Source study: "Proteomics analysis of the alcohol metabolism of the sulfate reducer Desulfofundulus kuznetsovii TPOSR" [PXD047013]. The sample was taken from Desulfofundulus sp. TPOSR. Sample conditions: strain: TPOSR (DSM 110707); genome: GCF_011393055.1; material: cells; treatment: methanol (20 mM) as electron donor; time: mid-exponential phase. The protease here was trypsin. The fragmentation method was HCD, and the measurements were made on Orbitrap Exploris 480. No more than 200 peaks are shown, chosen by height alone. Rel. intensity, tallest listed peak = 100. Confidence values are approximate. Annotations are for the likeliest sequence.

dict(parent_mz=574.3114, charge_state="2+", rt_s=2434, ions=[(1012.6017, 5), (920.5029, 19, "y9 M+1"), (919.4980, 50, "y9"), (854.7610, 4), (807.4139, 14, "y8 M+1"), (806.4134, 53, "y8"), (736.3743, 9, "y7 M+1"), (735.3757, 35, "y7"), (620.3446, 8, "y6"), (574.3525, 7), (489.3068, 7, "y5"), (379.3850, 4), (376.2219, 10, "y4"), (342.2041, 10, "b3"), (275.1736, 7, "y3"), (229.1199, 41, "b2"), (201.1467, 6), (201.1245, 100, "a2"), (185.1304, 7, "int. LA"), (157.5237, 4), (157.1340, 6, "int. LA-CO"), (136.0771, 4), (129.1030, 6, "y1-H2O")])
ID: DILADMLTGAK 0.99
Modified residues: none | Precursor error: +11.1 ppm | Share of listed intensity explained: 92% | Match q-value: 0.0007